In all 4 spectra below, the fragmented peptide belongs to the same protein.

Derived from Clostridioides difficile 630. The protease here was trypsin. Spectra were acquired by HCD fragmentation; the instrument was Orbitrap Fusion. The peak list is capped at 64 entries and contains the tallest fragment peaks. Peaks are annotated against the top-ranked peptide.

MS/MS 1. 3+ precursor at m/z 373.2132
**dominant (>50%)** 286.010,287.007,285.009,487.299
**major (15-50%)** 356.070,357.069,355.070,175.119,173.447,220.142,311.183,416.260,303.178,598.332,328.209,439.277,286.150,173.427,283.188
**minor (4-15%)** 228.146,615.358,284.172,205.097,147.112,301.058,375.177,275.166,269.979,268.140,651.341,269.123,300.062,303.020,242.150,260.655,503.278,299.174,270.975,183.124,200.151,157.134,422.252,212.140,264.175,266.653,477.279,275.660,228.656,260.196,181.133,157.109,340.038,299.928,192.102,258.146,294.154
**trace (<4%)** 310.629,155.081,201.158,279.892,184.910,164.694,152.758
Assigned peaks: 175.119 is y1; 303.178 is y2; 416.260 is y3; 487.299 is y4; 615.358 is y5; 228.146 is b2; 375.177 is b3; 503.278 is b4; 157.109 is y1-H2O; 286.150 is y2-NH3; 598.332 is y5-NH3; 311.183 is b3-CH4SO; 439.277 is b4-CH4SO; 200.151 is a2
Likeliest peptide: RAM(ox)KQAIQR - 0.99

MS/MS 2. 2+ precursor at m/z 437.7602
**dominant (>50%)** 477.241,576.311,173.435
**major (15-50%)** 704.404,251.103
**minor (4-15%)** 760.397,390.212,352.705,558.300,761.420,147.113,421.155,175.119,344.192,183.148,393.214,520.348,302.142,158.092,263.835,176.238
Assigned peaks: 175.119 is y1; 390.212 is y4; 477.241 is y5; 576.311 is y6; 704.404 is y7; 352.705 is y7++; 158.092 is y1-NH3; 302.142 is y3-NH3; 558.300 is y6-H2O; 344.192 is y7-NH3++
Likeliest peptide: GIKVSASGR - 0.99

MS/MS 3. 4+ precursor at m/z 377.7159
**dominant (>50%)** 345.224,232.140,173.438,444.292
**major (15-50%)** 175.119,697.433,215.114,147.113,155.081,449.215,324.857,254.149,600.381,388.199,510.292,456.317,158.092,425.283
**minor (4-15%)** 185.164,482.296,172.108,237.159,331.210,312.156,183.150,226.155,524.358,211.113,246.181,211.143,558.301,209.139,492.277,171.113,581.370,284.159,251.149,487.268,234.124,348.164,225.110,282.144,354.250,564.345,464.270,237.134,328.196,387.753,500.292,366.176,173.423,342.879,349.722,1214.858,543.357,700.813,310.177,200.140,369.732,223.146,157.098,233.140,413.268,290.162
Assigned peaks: 175.119 is y1; 232.140 is y2; 345.224 is y3; 444.292 is y4; 543.357 is y5; 600.381 is y6; 697.433 is y7; 413.268 is y8++; 158.092 is y1-NH3; 215.114 is y2-NH3; 328.196 is y3-NH3; 312.156 is b3-CH4SO; 449.215 is b4-CH4SO; 254.149 is int. PGV; 366.176 is int. DLH
Likeliest peptide: M(ox)DLHVAKPGVVIGR - 0.99

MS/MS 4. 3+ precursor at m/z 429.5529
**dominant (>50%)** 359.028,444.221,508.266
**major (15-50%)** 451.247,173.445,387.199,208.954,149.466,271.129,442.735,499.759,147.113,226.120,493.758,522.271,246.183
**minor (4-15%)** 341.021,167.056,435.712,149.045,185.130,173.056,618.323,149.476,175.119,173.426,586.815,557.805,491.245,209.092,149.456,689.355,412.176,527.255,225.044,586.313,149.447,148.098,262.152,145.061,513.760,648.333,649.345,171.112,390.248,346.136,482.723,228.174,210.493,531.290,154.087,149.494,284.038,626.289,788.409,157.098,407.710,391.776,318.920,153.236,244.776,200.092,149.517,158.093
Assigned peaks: 147.113 is y1; 390.248 is y3; 648.333 is y5; 451.247 is y7++; 508.266 is y8++; 557.805 is y9++; 586.313 is y10++; 173.056 is b2; 442.735 is y7-NH3++; 499.759 is y8-NH3++; 145.061 is a2; 586.815 is y10++ isotope
Likeliest peptide: DGVNPREESRK - 0.99

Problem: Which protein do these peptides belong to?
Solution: Small ribosomal subunit protein uS3 (rpsC, Q18CG5).

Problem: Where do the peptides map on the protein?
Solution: MDLHVAKPGVVIGR (67-80), RAMKQAIQR (133-141), GIKVSASGR (149-157), DGVNPREESRK (213-223).

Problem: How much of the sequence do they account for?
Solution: covered=43; length=271 residues; coverage=16%